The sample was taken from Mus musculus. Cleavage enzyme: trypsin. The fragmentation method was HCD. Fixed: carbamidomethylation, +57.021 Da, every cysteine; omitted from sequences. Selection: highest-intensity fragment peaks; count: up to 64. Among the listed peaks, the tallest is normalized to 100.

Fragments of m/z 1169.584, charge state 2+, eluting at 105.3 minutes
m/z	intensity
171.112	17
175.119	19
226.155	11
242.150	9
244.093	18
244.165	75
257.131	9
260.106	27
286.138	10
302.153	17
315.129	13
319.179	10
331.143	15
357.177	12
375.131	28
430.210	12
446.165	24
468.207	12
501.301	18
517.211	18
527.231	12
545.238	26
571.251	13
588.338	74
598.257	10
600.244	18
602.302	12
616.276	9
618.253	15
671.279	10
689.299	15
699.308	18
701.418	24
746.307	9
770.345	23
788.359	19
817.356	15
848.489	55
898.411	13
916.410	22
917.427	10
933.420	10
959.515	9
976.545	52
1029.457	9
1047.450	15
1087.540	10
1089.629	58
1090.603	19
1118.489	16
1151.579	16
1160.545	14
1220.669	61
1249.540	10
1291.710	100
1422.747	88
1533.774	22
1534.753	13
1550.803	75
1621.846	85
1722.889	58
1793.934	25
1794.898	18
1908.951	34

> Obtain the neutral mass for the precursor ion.
Applying (m/z − 1.00728) × 2 yields 2337.153 Da.

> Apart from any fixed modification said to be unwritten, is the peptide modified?
None.

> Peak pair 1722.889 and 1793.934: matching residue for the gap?
The gap comes to 71.045. The residue that fits is alanine (A), residue mass 71.037.

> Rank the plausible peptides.
VAMQDATAQMAMLQFISSGLPK
Conf.: 99%

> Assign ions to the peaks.
  171.112 b2+
  226.155 y2-H2O+
  242.150 int. LQ
  244.093 int. QD
  244.165 y2+
  260.106 int. MQ
  302.153 b3+
  315.129 int. QDA
  331.143 int. AMQ
  375.131 int. MQD
  430.210 b4+
  501.301 y5+
  527.231 b5-H2O+
  545.238 b5+
  588.338 y6+
  598.257 b6-H2O+
  616.276 b6+
  699.308 b7-H2O+
  701.418 y7+
  770.345 b8-H2O+
  788.359 b8+
  848.489 y8+
  898.411 b9-H2O+
  916.410 b9+
  959.515 y9-NH3+
  976.545 y9+
  1029.457 b10-H2O+
  1047.450 b10+
  1089.629 y10+
  1118.489 b11+
  1220.669 y11+
  1249.540 b12+
  1291.710 y12+
  1422.747 y13+
  1533.774 y14-NH3+
  1550.803 y14+
  1621.846 y15+
  1722.889 y16+
  1793.934 y17+
  1908.951 y18+

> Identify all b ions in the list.
b2, b3, b4, b5, b6, b8, b9, b10, b11 and b12.

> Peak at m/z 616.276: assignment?
m/z 616.276, ion b6+, the first 6 residues (VAMQDA), charge 1+.

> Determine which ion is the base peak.
Assignment for m/z 1291.710: y12+, i.e. the last 12 residues (AMLQFISSGLPK), charge 1+.

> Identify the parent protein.
Aconitate hydratase, mitochondrial (Aco2, Q99KI0), residues 96 to 117.